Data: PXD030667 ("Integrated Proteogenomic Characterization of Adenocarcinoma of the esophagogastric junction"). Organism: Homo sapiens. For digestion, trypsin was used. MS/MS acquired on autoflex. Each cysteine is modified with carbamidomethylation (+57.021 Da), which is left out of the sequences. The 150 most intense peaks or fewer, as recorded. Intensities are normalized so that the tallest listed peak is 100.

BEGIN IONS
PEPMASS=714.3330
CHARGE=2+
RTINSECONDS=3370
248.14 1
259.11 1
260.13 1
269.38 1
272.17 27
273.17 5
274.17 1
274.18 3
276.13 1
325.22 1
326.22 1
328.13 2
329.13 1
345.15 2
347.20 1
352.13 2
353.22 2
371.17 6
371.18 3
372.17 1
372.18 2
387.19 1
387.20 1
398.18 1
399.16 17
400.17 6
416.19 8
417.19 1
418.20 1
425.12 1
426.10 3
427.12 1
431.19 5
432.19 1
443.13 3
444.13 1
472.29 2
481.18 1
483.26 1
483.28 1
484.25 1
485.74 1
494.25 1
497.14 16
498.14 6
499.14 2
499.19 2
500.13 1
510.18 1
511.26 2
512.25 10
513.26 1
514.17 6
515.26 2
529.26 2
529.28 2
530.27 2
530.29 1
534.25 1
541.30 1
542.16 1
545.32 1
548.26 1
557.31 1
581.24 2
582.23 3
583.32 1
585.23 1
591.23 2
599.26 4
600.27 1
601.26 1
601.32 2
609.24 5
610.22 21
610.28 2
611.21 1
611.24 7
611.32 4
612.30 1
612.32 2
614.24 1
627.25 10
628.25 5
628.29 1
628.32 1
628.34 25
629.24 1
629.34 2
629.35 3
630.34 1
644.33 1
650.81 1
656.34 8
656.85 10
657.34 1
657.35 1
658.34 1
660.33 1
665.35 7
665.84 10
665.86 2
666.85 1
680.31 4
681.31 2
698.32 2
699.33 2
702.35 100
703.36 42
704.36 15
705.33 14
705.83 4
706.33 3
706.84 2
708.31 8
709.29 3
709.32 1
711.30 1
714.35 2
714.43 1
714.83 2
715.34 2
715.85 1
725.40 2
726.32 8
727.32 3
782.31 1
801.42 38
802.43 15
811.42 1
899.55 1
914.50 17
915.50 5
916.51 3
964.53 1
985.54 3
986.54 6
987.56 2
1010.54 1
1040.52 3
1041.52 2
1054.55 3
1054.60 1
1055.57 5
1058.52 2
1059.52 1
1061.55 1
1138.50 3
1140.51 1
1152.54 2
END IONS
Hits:
* QFS(ph)ALVPAFDPR: 99%
Modified residues: phosphorylation on S3
Formula: C63H95N16O20P
Ion assignments: 248.14 = a(2) | 259.11 = b(2)-NH3 | 272.17 = y(2) | 273.17 = y(2) M+1 | 274.17 = y(2) M+2 | 345.15 = b(3)-H3PO4 | 352.13 = int(S(ph)AL) | 387.20 = y(3) | 416.19 = b(4)-H3PO4 | 425.12 = b(3)-H2O | 426.10 = b(3)-NH3 | 431.19 = int(PAFD) | 432.19 = int(PAFD) M+1 | 443.13 = b(3) | 497.14 = b(4)-NH3 | 498.14 = b(4)-NH3 M+1 | 499.14 = b(4)-NH3 M+2 | 499.19 = int(FS(ph)AL) | 514.17 = b(4) | 529.28 = b(5)-H3PO4 | 601.32 = y(11)-H3PO4++ | 609.24 = b(5)-H2O | 610.22 = b(5)-NH3 | 627.25 = b(5) | 628.25 = b(5) M+1 | 628.34 = b(6)-H3PO4 | 665.35 = prec-H3PO4++ | 665.84 = prec-H3PO4++ M+1 | 698.32 = a(6) | 702.35 = y(6) | 703.36 = y(6) M+1 | 704.36 = y(6) M+2 | 705.33 = prec-H2O++ | 705.83 = prec-H2O++ M+1 | 706.33 = prec-H2O++ M+2 | 706.84 = prec-H2O++ M+3 | 708.31 = b(6)-H2O | 709.29 = b(6)-NH3 | 725.40 = b(7)-H3PO4 | 726.32 = b(6) | 727.32 = b(6) M+1 | 801.42 = y(7) | 802.43 = y(7) M+1 | 914.50 = y(8) | 915.50 = y(8) M+1 | 916.51 = y(8) M+2 | 985.54 = y(9) | 1054.55 = y(10)-H3PO4 | 1058.52 = b(10)-H3PO4 | 1059.52 = b(10)-H3PO4 M+1 | 1138.50 = b(10)-H2O | 1152.54 = y(10)